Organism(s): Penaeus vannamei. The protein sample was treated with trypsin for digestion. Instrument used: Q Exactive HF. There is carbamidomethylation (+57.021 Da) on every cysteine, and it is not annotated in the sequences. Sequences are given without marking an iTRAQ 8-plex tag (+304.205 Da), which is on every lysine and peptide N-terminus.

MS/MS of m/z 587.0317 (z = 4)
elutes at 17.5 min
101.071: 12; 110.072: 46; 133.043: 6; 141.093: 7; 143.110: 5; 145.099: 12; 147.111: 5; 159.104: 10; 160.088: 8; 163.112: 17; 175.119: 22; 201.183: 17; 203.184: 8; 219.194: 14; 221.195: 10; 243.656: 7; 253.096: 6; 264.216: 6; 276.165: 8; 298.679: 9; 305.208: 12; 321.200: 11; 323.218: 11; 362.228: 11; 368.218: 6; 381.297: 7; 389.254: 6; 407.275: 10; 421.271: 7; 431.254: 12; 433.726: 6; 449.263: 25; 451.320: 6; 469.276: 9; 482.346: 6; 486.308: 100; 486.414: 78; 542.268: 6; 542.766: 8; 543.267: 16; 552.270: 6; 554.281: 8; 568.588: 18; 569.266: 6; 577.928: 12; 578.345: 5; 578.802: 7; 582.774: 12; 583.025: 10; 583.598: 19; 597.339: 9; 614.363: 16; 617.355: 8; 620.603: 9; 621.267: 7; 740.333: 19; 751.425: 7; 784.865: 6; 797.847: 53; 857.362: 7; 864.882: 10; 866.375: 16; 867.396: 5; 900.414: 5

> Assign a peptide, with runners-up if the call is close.
GSPACSSRPCDDHQPLTR
P(correct): 99%

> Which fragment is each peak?
Q immonium: 101.071
H immonium: 110.072
C(cam) immonium: 133.043
y1: 175.119
y4++: 243.656
internal DH: 253.096
y2: 276.165
y5-H2O++: 298.679
b1: 362.228
y3: 389.254
a2: 421.271
b2-H2O: 431.254
y7++: 433.726
b2: 449.263
y4-NH3: 469.276
y4: 486.308
b8++: 554.281
b13+++: 577.928
p-NH3++++: 582.774
p-NH3++++ isotope: 583.025
y5-NH3: 597.339
y5: 614.363
b4: 617.355
b14+++: 620.603
b11++: 740.333
y6: 751.425
y13++: 784.865
b12++: 797.847
b13-H2O++: 857.362
y14++: 864.882
b13++: 866.375
y15++: 900.414

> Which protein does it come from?
Pacifastin light chain-like serine proteinase inhibitor (A0A0K2CT08), residues 97 to 114.

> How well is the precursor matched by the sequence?
Calculated m/z: 587.0312; error: +0.9 ppm.

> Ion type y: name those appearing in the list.
y1, y2, y3, y4, y5, y6, y7, y13, y14 and y15.